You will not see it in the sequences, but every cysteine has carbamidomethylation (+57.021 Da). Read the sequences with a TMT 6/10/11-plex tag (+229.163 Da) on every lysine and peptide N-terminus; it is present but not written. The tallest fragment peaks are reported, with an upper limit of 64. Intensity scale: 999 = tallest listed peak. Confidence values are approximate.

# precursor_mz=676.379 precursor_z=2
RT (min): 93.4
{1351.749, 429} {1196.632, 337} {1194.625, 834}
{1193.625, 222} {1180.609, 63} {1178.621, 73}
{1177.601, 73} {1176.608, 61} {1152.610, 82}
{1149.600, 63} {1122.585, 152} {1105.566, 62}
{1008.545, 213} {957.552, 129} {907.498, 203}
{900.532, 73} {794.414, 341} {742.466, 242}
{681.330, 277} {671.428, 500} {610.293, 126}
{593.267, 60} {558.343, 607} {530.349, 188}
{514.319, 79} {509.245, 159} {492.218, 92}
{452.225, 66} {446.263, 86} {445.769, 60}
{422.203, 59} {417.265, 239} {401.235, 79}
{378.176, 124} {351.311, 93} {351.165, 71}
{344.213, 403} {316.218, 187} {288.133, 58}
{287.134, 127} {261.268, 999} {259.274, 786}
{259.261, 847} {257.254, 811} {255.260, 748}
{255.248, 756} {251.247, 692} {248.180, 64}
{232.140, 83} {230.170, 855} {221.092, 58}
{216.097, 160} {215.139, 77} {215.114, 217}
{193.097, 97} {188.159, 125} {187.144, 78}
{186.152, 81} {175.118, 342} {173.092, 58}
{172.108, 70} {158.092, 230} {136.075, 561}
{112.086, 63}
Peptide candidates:
* NTILATGGYGR (0.99)
Modified residues: only the fixed ones | Chemical formula: C56[13C]4H99N16[15N]O18 | Calculated monoisotopic mass: 1350.7459 Da | Share of listed intensity explained: 45% | Neutral mass: 1350.743 Da
Peak annotations:
mz,ion
230.170,whole tag
558.343,b3
136.075,immonium Y
671.428,b4
1351.749,precursor
344.213,b1
175.118,y1
794.414,y8
681.330,y7
742.466,b5
417.265,a2
158.092,y1-NH3
215.114,y2-NH3
1008.545,y10
907.498,y9
530.349,a3
316.218,a1
216.097,internal TGG
509.245,y5
957.552,b8
287.134,internal ATGG
610.293,y6
378.176,y3-NH3
492.218,y5-NH3
232.140,y2
900.532,b7
452.225,y4
112.086,immonium R-NH3
593.267,y6-NH3

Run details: Biological source: Mytilus galloprovincialis. Proteins were cut into peptides with trypsin. Instrument = LTQ Orbitrap Elite.